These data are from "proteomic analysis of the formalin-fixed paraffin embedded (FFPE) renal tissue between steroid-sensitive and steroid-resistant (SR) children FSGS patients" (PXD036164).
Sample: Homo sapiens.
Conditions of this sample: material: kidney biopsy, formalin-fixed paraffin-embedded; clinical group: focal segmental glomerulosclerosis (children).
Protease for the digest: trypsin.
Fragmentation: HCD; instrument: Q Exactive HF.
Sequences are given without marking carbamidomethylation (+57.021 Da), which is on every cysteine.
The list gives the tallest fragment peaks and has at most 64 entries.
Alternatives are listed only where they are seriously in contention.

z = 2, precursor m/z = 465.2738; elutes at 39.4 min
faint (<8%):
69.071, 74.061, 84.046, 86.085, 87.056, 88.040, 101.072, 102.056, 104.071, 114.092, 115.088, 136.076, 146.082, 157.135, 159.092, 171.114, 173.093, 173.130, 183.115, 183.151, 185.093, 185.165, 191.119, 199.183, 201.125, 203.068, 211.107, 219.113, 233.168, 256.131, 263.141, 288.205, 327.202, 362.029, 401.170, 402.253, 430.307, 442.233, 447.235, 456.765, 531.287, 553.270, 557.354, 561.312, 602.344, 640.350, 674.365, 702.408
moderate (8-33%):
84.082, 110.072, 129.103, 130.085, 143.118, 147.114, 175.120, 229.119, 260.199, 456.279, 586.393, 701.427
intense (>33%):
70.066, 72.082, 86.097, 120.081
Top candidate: (fo)-LSDGVAVLK, probable
Mods: formylation on the N-terminus | Calculated monoisotopic mass: 928.5229 Da | Precursor mass error: +10.9 ppm | Explained intensity: 52% | Bonds covered: 6 of 8 | Organism: Homo sapiens | Neutral mass: 928.533 Da
Assignments: y1 +K = 147.114 | y2 +L = 260.199 | y4 +AV = 430.307 | y6 +GV = 586.393 | y7 +D = 701.427 | b2 +(fo)-LS = 229.119 | b4 +DG = 401.170 | y1-H2O = 129.103 | y1-NH3 = 130.085 | b2-H2O = 211.107 | b6-H2O = 553.270 | a1 = 114.092 | a2 = 201.125 | internal-VA-CO = 143.118 | internal-VA = 171.114 | internal-SD = 203.068 | internal-GVAV = 327.202 | imm V = 72.082 | imm K-NH3 = 84.082 | imm L/I = 86.097 | imm D = 88.040